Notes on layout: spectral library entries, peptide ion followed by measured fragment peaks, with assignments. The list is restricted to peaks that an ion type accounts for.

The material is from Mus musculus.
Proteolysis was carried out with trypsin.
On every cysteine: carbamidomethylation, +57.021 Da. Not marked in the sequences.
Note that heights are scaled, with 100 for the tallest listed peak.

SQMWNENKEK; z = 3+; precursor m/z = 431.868
102.055 24.2 (imm. E)
104.053 92.0 (imm. M)
129.102 100.0 (y1-H2O)
130.086 32.5 (y1-NH3)
147.113 49.6 (y1)
159.091 64.5 (imm. W)
199.070 15.0 (b2-NH3)
216.098 64.1 (b2)
258.145 12.1 (y2-H2O)
276.155 9.4 (y2)
404.247 11.3 (y3)
465.718 15.9 (y7-NH3(2+))
474.234 25.2 (y7(2+))
518.290 21.2 (y4)
539.751 31.1 (y8(2+))
595.269 19.7 (y9-NH3(2+))
647.338 26.2 (y5)
744.351 14.9 (y6-NH3)
761.379 74.0 (y6)
947.462 31.6 (y7)
Confidence: very high

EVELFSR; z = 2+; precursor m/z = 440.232
102.055 41.3 (a1)
112.087 14.7 (imm. R-NH3)
120.081 93.4 (imm. F)
158.092 16.6 (y1-NH3)
175.119 100.0 (y1)
201.123 75.6 (a2)
211.108 30.0 (b2-H2O)
215.139 9.7 (internal EL-CO)
229.118 15.2 (b2)
235.106 9.6 (internal FS)
243.133 8.7 (internal EL)
245.124 12.1 (y2-NH3)
262.151 47.6 (y2)
340.149 18.3 (b3-H2O)
391.204 11.5 (y3-H2O)
392.192 10.6 (y3-NH3)
409.219 88.3 (y3)
522.304 60.1 (y4)
633.335 28.5 (y5-H2O)
651.345 80.8 (y5)
Confidence: very high

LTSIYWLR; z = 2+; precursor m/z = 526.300
136.076 33.9 (imm. Y)
158.092 4.3 (y1-NH3)
159.091 7.4 (imm. W)
173.128 15.5 (internal SI-CO)
175.119 21.7 (y1)
187.144 42.8 (a2)
197.128 16.4 (b2-H2O)
201.123 9.9 (internal SI)
215.139 15.6 (b2)
271.176 6.3 (y2-NH3)
284.160 17.8 (b3-H2O)
288.203 8.2 (y2)
457.258 5.3 (y3-NH3)
474.281 15.6 (y3)
620.323 5.5 (y4-NH3)
637.344 61.8 (y4)
750.431 19.9 (y5)
819.443 5.0 (y6-H2O)
837.461 100.0 (y6)
938.507 39.2 (y7)
Confidence: very high

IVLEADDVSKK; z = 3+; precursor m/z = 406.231
102.055 9.4 (imm. E)
129.102 56.5 (y1-H2O)
130.087 15.5 (y1-NH3)
147.113 26.6 (y1)
185.165 100.0 (a2)
213.159 35.8 (b2)
275.207 10.1 (y2)
362.237 17.5 (y3)
437.219 12.8 (y8-H2O(2+))
461.307 13.6 (y4)
576.335 10.0 (y5)
691.362 13.2 (y6)
762.399 53.0 (y7)
873.429 8.8 (y8-H2O)
891.443 32.9 (y8)
Confidence: very high

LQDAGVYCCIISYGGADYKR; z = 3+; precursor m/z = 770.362
101.071 7.5 (imm. Q)
133.043 14.3 (imm. C(cam))
136.076 48.0 (imm. Y)
175.119 27.8 (y1)
201.123 6.6 (internal IS)
214.154 5.6 (a2)
225.123 24.4 (b2-NH3)
228.134 6.2 (internal AGV)
242.150 40.0 (b2)
244.093 35.2 (internal QD)
321.068 7.1 (internal CC)
324.101 8.9 (internal YC)
343.163 15.8 (internal DAGV)
357.177 20.5 (b3)
434.152 8.8 (internal CCI)
466.278 22.4 (y3)
484.132 9.8 (internal YCC)
508.743 6.4 (y9(2+))
547.239 5.5 (internal CCII)
565.288 6.0 (y10(2+))
584.307 9.6 (b6)
709.362 10.9 (y6)
747.360 6.1 (b7)
766.383 62.5 (y7)
781.852 10.9 (y13(2+))
863.387 20.2 (y14(2+))
929.446 31.0 (y8)
941.432 12.9 (y16(2+))
976.945 7.0 (y17(2+))
1016.478 100.0 (y9)
1034.466 17.3 (y18(2+))
1129.564 58.9 (y10)
1242.648 16.9 (y11)
1402.685 16.6 (y12)
1562.715 11.1 (y13)
1725.766 7.2 (y14)
Confidence: very high